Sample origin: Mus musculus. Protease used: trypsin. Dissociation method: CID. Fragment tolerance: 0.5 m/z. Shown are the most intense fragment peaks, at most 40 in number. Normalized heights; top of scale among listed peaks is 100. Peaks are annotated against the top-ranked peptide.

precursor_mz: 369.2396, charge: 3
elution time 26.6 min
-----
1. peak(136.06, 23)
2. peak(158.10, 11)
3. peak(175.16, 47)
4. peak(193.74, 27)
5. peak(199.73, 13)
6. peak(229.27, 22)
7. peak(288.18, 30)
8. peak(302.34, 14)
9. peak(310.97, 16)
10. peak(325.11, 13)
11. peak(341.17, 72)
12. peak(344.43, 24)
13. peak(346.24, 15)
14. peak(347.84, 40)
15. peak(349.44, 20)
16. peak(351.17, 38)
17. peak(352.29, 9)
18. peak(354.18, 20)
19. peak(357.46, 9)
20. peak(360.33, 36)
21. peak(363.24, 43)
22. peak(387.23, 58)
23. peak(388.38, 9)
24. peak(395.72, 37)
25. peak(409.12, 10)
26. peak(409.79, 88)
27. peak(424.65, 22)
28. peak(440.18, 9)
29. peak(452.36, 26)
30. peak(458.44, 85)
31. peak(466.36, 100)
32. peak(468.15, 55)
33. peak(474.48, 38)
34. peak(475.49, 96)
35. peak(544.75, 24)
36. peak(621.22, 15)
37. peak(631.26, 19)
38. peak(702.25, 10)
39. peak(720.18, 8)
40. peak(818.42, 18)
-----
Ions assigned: y1 at 175.16; y2 at 288.18; y3 at 387.23; y4 at 458.44; y5 at 621.22; b1++ at 193.74; b4++ at 360.33; b5 at 818.42; b5++ at 409.79; b6++ at 466.36; y1-NH3 at 158.10; precursor-H2O+++ at 363.24; imm Y at 136.06; y3 isotope at 388.38
Candidate sequences:
#1 [TMT6plex]-RVYAVLR, probability 99%
Chemical formula: C48[13C]4H89N14[15N]O11 | Theoretical neutral mass: 1104.6971 Da | Error: -0.1 ppm | Explained intensity: 47% | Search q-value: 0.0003 | Organism: Mus musculus | Measured neutral mass: 1104.697 Da | Order taken from the database: none